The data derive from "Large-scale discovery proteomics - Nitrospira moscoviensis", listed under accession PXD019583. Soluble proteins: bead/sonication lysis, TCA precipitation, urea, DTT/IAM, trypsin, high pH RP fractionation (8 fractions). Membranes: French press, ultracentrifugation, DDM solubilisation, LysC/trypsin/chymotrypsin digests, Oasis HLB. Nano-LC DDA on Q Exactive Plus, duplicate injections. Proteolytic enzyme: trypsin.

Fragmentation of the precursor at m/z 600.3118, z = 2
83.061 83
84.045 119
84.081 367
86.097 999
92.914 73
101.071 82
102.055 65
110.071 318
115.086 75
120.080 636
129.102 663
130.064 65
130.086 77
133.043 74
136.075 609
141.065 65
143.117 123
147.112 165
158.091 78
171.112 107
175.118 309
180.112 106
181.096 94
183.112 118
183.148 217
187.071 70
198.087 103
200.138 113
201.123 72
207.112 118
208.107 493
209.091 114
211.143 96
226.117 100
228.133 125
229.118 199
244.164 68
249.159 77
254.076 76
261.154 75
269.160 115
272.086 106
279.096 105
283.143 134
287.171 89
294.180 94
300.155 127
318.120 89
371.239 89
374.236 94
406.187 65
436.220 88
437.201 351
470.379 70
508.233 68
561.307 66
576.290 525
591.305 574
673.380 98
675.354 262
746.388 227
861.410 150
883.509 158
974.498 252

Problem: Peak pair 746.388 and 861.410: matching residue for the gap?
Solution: The gap amounts to 115.022; the matching residue is aspartate (D) at residue mass 115.027.

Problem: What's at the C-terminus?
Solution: R = arginine.

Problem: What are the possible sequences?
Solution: QPLDAVGALC(cam)R (almost certain)

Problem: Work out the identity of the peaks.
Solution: 175.118 is y1 | 576.290 is y5 | 675.354 is y6 | 746.388 is y7 | 861.410 is y8 | 974.498 is y9 | 226.117 is b2 | 158.091 is y1-NH3 | 318.120 is y2-NH3 | 208.107 is b2-H2O | 209.091 is b2-NH3 | 436.220 is b4-H2O | 437.201 is b4-NH3 | 508.233 is b5-NH3 | 101.071 is a1 | 591.305 is parent-H2O²⁺ | 143.117 is internal-AV-CO | 171.112 is internal-AV | 183.148 is internal-PL-CO | 187.071 is internal-DA | 201.123 is internal-LD-CO | 211.143 is internal-PL | 228.133 is internal-AVG | 229.118 is internal-LD | 300.155 is internal-LDA | 84.045 is imm(Q-NH3) | 86.097 is imm(L/I) | 133.043 is imm(C(cam))